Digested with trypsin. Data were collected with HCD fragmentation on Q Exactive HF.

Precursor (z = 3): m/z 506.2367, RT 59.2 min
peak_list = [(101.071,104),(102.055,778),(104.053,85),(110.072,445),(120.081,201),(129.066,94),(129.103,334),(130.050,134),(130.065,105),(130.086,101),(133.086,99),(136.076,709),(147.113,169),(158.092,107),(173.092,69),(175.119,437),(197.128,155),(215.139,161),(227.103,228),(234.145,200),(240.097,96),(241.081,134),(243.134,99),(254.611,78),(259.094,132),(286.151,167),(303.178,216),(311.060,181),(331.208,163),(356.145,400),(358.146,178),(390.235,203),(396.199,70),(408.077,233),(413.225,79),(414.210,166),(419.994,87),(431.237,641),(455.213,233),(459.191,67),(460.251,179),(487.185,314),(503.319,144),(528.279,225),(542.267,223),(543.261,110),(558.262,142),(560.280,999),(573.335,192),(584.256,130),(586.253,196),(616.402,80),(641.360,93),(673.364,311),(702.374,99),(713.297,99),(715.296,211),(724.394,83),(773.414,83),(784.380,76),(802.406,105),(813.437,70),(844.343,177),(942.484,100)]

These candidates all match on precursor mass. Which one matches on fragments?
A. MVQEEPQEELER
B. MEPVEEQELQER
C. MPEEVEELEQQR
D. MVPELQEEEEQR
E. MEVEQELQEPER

C, MPEEVEELEQQR. Tally of matched b and y ions: 1 for A, 5 for B, 11 for C, 2 for D and 1 for E.

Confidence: 99%
Identified fragments: 101.071 is imm Q | 102.055 is imm E | 104.053 is imm M | 158.092 is y1-NH3 | 175.119 is y1 | 286.151 is y2-NH3 | 303.178 is y2 | 356.145 is int. PEE | 358.146 is b3 | 413.225 is y3-H2O | 414.210 is y3-NH3 | 431.237 is y3 | 455.213 is int. PEEV | 459.191 is a4 | 487.185 is b4 | 542.267 is y4-H2O | 558.262 is a5 | 560.280 is y4 | 584.256 is int. PEEVE | 586.253 is b5 | 673.364 is y5 | 713.297 is int. PEEVEE | 715.296 is b6 | 802.406 is y6 | 844.343 is b7